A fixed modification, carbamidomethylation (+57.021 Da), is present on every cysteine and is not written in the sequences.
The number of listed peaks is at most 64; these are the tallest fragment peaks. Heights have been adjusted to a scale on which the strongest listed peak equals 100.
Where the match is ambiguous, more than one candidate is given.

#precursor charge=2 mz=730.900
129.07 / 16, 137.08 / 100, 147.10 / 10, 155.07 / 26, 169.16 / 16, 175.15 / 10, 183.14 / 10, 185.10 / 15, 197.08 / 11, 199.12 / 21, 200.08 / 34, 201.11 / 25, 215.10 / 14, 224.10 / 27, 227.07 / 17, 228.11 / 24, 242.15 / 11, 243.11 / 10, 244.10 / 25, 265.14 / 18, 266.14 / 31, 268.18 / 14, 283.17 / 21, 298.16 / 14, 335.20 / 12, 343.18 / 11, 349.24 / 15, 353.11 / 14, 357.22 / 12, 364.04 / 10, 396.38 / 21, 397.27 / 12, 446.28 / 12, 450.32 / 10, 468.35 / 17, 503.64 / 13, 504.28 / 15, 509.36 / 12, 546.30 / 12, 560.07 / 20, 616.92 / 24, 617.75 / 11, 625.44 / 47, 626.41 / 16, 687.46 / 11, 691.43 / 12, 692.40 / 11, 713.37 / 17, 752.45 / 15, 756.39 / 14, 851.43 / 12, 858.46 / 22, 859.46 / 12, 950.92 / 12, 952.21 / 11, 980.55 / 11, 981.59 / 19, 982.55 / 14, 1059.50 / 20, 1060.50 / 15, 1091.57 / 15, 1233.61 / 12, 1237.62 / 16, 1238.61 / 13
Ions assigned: 155.07 = y1 +K(+8.01) | 283.17 = y2 +Q | 396.38 = y3 +L | 509.36 = y4 +L | 752.45 = y6 +NE | 851.43 = y7 +V | 980.55 = y8 +E | 1237.62 = y10 +EQ | 687.46 = y11++ +K(+8.01) | 224.10 = b2 +SK(+8.01) | 353.11 = b3 +E | 137.08 = y1-H2O | 265.14 = y2-H2O | 266.14 = y2-NH3 | 1091.57 = y9-NH3 | 335.20 = b3-H2O | 1238.61 = y10 M+1
Best hit: SK(+8.01)EQEVNELLQK(+8.01) (99%)
PTMs: a heavy SILAC label on K2 and a heavy SILAC label on K12
Theoretical neutral mass: 1459.7853 Da
Precursor neutral mass: 1459.785 Da
Order not fixed by the main ion series: N7-E8

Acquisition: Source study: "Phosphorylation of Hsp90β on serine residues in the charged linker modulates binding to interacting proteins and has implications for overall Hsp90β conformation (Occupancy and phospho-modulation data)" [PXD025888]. The sample analysed here came from Homo sapiens. The instrument was Orbitrap Fusion. Expect fragment mass errors of up to 0.5 m/z.